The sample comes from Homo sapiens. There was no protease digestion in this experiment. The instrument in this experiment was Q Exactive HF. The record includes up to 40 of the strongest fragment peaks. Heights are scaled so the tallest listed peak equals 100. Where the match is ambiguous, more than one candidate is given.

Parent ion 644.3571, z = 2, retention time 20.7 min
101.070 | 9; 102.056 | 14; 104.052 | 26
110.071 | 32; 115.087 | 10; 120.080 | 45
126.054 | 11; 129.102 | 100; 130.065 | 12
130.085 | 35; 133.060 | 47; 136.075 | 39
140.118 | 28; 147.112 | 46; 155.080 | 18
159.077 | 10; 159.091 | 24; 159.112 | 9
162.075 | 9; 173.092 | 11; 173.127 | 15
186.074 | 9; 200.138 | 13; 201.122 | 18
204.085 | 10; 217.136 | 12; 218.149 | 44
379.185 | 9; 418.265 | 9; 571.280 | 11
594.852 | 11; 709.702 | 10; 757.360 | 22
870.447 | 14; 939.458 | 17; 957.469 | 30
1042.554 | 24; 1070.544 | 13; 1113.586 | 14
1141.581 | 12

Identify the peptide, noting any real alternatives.
RVEEGWLSLAK, 99%

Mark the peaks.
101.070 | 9 ?; 102.056 | 14 E immonium; 104.052 | 26 ?
110.071 | 32 ?; 115.087 | 10 ?; 120.080 | 45 ?
126.054 | 11 ?; 129.102 | 100 y1-18; 130.065 | 12 ?
130.085 | 35 y1-17; 133.060 | 47 ?; 136.075 | 39 ?
140.118 | 28 ?; 147.112 | 46 y1; 155.080 | 18 ?
159.077 | 10 ?; 159.091 | 24 W immonium; 159.112 | 9 ?
162.075 | 9 ?; 173.092 | 11 ?; 173.127 | 15 ?
186.074 | 9 ?; 200.138 | 13 y2-18; 201.122 | 18 y2-17
204.085 | 10 ?; 217.136 | 12 ?; 218.149 | 44 y2
379.185 | 9 b6^2+; 418.265 | 9 y4; 571.280 | 11 b5
594.852 | 11 ?; 709.702 | 10 ?; 757.360 | 22 b6
870.447 | 14 b7; 939.458 | 17 b8-18; 957.469 | 30 b8
1042.554 | 24 ?; 1070.544 | 13 b9; 1113.586 | 14 y10-18
1141.581 | 12 b10

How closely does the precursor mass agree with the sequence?
Computed m/z 644.3564, giving +1.1 ppm error.

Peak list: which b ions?
b5, b6, b7, b8, b9 and b10.